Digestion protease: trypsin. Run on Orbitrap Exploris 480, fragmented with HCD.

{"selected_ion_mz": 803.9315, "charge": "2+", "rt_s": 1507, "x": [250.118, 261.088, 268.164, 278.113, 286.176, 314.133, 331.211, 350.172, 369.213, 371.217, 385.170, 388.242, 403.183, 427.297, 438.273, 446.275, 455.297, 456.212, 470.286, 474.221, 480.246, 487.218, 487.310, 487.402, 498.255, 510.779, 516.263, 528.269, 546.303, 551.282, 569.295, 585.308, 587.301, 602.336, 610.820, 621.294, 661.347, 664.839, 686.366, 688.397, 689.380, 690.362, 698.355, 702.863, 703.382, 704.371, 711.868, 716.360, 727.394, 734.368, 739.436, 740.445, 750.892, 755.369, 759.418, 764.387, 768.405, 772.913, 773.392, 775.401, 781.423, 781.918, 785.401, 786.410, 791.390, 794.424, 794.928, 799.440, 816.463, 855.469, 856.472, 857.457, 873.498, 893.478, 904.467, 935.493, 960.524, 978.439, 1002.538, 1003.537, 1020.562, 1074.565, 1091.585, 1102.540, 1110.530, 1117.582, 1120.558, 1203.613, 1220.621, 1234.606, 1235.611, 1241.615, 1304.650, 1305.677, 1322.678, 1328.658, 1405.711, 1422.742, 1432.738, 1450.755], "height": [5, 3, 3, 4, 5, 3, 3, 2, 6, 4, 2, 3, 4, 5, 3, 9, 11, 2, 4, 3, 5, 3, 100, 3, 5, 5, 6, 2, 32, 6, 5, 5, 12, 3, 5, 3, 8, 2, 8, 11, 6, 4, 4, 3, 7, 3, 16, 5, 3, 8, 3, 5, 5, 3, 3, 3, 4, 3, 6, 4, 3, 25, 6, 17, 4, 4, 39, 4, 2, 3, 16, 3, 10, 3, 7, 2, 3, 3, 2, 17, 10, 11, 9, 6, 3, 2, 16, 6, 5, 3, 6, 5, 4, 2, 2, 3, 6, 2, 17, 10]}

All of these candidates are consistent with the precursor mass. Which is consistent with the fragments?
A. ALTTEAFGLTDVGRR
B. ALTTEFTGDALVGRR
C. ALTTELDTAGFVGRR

A = ALTTEAFGLTDVGRR. b and y ions matched: 24 for A, 15 for B and 14 for C.

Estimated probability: 99%
Marked peaks: [(388.242, "y3"), (487.310, "y4"), (602.336, "y5"), (703.382, "y6"), (816.463, "y7"), (873.498, "y8"), (1020.562, "y9"), (510.779, "y9++"), (1091.585, "y10"), (546.303, "y10++"), (1220.621, "y11"), (610.820, "y11++"), (661.347, "y12++"), (1422.742, "y13"), (711.868, "y13++"), (768.405, "y14++"), (286.176, "b3"), (516.263, "b5"), (587.301, "b6"), (734.368, "b7"), (791.390, "b8"), (904.467, "b9"), (1120.558, "b11"), (1432.738, "b14"), (371.217, "y3-NH3"), (470.286, "y4-NH3"), (585.308, "y5-NH3"), (686.366, "y6-NH3"), (799.440, "y7-NH3"), (855.469, "y8-H2O"), (856.472, "y8-NH3"), (1002.538, "y9-H2O"), (1003.537, "y9-NH3"), (1074.565, "y10-NH3"), (1203.613, "y11-NH3"), (1304.650, "y12-NH3"), (1405.711, "y13-NH3"), (702.863, "y13-H2O++"), (759.418, "y14-H2O++"), (268.164, "b3-H2O"), (369.213, "b4-H2O"), (498.255, "b5-H2O"), (569.295, "b6-H2O"), (716.360, "b7-H2O"), (773.392, "b8-H2O"), (1102.540, "b11-H2O"), (794.928, "precursor-H2O++"), (403.183, "int(TTEA)")]